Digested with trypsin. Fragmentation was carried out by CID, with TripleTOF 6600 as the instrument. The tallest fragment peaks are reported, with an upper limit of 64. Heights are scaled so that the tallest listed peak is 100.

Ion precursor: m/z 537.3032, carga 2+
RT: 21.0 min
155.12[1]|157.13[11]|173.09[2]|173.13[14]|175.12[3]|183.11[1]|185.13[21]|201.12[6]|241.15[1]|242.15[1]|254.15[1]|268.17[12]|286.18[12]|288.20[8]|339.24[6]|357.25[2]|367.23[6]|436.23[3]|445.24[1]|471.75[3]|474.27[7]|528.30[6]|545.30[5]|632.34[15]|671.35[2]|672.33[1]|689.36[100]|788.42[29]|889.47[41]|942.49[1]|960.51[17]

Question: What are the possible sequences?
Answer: IATVGSAGEIR
Posterior probability: 0.99

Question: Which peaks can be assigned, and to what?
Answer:
175.12 → y(1)+
288.20 → y(2)+
474.27 → y(4)+
545.30 → y(5)+
632.34 → y(6)+
689.36 → y(7)+
788.42 → y(8)+
889.47 → y(9)+
445.24 → y(9)++
960.51 → y(10)+
185.13 → b(2)+
286.18 → b(3)+
671.35 → y(7)-H2O+
672.33 → y(7)-NH3+
436.23 → y(9)-H2O++
942.49 → y(10)-H2O+
471.75 → y(10)-H2O++
268.17 → b(3)-H2O+
367.23 → b(4)-H2O+
157.13 → a(2)+
528.30 → precursor-H2O++
173.09 → internal AT
173.13 → internal TV-CO
183.11 → internal TV-H2O
201.12 → internal TV